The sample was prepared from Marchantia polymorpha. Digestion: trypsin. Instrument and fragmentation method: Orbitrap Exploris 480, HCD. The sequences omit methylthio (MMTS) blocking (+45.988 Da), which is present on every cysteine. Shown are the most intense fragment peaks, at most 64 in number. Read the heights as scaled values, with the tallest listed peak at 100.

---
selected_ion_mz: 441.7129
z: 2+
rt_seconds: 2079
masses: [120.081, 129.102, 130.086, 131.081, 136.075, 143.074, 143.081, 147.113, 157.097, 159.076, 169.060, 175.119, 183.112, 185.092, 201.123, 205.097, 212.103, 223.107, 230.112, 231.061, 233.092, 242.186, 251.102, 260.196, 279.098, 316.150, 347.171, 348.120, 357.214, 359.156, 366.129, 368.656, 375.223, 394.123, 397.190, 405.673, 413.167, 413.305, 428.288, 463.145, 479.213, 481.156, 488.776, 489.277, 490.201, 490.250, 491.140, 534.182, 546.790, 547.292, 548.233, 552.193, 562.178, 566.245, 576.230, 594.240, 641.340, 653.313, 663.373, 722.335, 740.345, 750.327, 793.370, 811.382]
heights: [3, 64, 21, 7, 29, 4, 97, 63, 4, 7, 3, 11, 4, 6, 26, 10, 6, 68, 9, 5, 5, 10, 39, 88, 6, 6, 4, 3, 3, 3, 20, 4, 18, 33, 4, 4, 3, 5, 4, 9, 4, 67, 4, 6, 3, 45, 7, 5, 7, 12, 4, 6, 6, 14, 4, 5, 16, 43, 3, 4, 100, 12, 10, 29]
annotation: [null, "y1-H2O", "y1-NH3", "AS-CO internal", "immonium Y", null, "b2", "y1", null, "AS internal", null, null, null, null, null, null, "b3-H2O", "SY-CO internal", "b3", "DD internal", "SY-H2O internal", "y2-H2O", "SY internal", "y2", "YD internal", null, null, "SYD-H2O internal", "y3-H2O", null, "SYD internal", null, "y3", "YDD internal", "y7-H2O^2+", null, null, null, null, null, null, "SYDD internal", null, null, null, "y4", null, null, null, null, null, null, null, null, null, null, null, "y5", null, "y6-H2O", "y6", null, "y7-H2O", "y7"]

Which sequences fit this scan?
AASYDDIK (confidence 0.99)